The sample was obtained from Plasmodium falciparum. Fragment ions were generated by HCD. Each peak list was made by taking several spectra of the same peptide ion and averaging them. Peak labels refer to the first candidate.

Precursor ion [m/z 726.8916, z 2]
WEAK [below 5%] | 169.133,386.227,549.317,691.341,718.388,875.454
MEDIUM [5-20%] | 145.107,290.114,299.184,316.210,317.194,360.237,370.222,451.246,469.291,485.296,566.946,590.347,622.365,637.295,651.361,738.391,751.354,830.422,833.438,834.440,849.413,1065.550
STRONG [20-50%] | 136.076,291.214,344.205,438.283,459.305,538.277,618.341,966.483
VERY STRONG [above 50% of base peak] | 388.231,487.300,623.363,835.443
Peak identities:
| m/z | ion |
|---|---|
| 291.214 | y1+ |
| 438.283 | y2+ |
| 623.363 | y4+ |
| 738.391 | y5+ |
| 835.443 | y6+ |
| 966.483 | y7+ |
| 1065.550 | y8+ |
| 317.194 | b2+ |
| 388.231 | b3+ |
| 487.300 | b4+ |
| 618.341 | b5+ |
| 830.422 | b7+ |
| 549.317 | y3-NH3+ |
| 299.184 | b2-H2O+ |
| 370.222 | b3-H2O+ |
| 469.291 | b4-H2O+ |
| 360.237 | a3+ |
| 459.305 | a4+ |
| 590.347 | a5+ |
| 145.107 | tag ion |
ID: (itraq4)-ATAVMPDGQFK(itraq4) [0.99]
Modifications: an iTRAQ 4-plex tag on the N-terminus and an iTRAQ 4-plex tag on K11 | Elemental formula: C59[13C]6H105N15[15N]2O18S | Matched intensity: 75% | Order taken from the database: A1-T2, G8-Q9